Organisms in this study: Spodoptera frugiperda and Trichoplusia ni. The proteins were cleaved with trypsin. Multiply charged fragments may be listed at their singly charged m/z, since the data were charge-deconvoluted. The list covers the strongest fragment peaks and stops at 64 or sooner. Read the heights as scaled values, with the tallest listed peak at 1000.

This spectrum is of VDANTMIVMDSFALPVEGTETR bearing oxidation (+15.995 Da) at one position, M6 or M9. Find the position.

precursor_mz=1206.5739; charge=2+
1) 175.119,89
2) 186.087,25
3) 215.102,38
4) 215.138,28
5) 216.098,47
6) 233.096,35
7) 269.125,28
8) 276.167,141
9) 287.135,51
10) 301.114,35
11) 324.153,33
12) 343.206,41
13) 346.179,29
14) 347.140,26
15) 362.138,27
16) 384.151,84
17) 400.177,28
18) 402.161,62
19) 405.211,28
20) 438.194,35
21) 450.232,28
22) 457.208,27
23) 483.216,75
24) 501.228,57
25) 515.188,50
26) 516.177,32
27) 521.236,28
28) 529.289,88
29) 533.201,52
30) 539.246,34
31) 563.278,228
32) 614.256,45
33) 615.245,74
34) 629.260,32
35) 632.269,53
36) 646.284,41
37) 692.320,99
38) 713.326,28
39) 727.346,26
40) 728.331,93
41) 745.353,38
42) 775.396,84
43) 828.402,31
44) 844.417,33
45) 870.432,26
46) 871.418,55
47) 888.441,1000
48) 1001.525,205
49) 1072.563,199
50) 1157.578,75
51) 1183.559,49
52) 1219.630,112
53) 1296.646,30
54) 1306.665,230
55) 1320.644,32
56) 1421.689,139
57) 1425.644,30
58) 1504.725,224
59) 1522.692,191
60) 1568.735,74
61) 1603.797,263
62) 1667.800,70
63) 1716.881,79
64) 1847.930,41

b6 at 632.269, y14 at 1568.735 and y15 at 1667.800 will fit M9 but will not fit M6. Modified at M9: VDANTMIVM(ox)DSFALPVEGTETR.

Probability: 99%
What each peak is:
175.119	y1
186.087	AN internal
215.102	b2
216.098	NT internal
233.096	TM internal
269.125	ANT-H2O internal
276.167	y2
287.135	ANT internal
301.114	DAN internal
346.179	TMI internal
347.140	NTM internal
362.138	VM(ox)D internal
402.161	DANT internal
405.211	y3
483.216	b5-H2O
501.228	b5
563.278	y5
614.256	b6-H2O
615.245	b6-NH3
632.269	b6
692.320	y6
727.346	b7-H2O
728.331	b7-NH3
745.353	b7
844.417	b8
870.432	y8-H2O
871.418	y8-NH3
888.441	y8
1001.525	y9
1072.563	y10
1219.630	y11
1306.665	y12
1421.689	y13
1504.725	y14-CH4SO
1568.735	y14
1603.797	y15-CH4SO
1667.800	y15
1716.881	y16-CH4SO
1847.930	y17-CH4SO